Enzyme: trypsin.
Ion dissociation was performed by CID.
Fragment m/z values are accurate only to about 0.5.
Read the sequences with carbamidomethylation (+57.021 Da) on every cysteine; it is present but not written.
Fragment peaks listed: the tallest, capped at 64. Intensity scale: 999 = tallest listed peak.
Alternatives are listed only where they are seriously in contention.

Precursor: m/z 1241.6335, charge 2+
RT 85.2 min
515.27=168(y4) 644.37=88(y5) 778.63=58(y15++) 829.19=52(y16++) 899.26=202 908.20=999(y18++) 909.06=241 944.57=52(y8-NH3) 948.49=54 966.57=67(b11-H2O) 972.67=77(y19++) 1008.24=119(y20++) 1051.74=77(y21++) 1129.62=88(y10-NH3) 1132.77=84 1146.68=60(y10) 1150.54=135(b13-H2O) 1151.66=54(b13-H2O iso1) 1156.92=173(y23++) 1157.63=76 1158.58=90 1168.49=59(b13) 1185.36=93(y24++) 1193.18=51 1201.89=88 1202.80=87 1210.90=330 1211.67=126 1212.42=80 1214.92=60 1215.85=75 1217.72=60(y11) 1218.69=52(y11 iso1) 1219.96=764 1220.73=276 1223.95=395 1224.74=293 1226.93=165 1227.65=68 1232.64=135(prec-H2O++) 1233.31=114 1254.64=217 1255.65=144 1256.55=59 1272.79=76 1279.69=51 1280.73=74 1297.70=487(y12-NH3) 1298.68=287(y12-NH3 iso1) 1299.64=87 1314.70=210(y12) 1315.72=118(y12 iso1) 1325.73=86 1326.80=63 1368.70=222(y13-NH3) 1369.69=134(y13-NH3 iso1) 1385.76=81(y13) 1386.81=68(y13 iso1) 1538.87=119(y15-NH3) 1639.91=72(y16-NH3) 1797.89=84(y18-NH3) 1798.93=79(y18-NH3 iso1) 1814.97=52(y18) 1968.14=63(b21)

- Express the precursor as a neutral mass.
  Multiplying (m/z − 1.00728) by 2 gives a neutral mass of 2481.252 Da.

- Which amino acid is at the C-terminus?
  The residue is arginine (R).

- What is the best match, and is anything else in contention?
  LGPLSAEGTTGLAPAGQTSEESRPR
Assignment confidence: near certain, 99%
Other contenders: -